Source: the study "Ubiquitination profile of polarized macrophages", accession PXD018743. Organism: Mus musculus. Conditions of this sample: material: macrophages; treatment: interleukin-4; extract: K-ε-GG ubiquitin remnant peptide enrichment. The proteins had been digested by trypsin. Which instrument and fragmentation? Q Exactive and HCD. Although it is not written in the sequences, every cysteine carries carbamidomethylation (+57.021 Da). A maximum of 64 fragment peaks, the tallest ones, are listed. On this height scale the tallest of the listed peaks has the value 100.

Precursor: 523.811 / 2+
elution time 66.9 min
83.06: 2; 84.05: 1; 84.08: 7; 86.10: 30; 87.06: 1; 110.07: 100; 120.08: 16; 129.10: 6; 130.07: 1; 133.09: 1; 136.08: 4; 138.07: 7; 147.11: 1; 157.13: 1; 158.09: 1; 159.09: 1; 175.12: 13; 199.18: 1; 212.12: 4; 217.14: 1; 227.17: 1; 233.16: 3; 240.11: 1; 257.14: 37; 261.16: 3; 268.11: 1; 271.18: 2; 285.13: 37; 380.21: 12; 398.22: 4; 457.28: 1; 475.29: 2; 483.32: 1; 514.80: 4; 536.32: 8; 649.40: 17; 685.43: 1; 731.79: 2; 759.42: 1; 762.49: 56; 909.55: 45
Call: HFLLTFIR - secure, 99%
Modified residues: none
Molecular formula: C52H79N13O10
Monoisotopic mass: 1045.6073 Da
Share of listed intensity explained: 86%
Cleavages seen: 6 of 7
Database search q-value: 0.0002
Source protein: Plexin-A1 (Plxna1, P70206)
Residues: 1364-1371
Species: Mus musculus
Order not fixed by the main ion series: T5-F6
Assignments:
m/z 86.10: imm L/I
m/z 110.07: imm H
m/z 120.08: imm F
m/z 158.09: y1-NH3
m/z 175.12: y1
m/z 199.18: int(LL-CO)
m/z 227.17: int(LL)
m/z 233.16: int(FL-CO)
m/z 257.14: a2
m/z 261.16: int(FL)
m/z 271.18: y2-NH3
m/z 285.13: b2
m/z 398.22: b3
m/z 475.29: int(FLLT)
m/z 514.80: precursor-H2O²⁺
m/z 536.32: y4
m/z 649.40: y5
m/z 759.42: b6
m/z 762.49: y6
m/z 909.55: y7